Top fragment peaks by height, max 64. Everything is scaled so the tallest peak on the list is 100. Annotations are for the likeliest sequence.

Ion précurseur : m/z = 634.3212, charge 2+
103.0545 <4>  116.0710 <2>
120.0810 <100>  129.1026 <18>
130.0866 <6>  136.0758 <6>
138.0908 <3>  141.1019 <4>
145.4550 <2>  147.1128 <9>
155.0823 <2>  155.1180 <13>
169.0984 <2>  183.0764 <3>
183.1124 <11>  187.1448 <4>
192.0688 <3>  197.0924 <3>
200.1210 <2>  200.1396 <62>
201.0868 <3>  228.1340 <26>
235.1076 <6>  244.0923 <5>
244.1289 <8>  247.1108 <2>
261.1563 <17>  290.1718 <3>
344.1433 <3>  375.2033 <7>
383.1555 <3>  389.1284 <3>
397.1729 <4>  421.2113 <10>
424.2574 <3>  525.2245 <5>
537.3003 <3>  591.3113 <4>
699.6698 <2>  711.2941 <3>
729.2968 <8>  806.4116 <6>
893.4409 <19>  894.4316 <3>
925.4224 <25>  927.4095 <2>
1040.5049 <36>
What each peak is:
y1 147.1128
y2 290.1718
y3 421.2113
y5 591.3113
y7 806.4116
y8 893.4409
y9 1040.5049
b2 228.1340
b3 375.2033
y1-H2O 129.1026
y1-NH3 130.0866
a2 200.1396
int. FS 235.1076
Imm-F 120.0810
Candidate peptides:
* NLFSSQGIME[Methyl]K - 90%
Modified residues: methylation on E10 | Elemental formula: C55H90N14O18S | Theoretical neutral mass: 1266.6278 Da | Error: +0.0 ppm | Species: Bacillus subtilis | Observed mass: 1266.628 Da | Residues whose order the peaks leave open: N1-L2, S5-Q6, G7-I8

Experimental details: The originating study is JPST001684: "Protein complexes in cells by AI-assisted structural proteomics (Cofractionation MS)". Organism(s): Bacillus subtilis subsp. subtilis str. 168. The sample: strain: 168. Digestion protease: trypsin. Measurements were performed with Q Exactive as the instrument.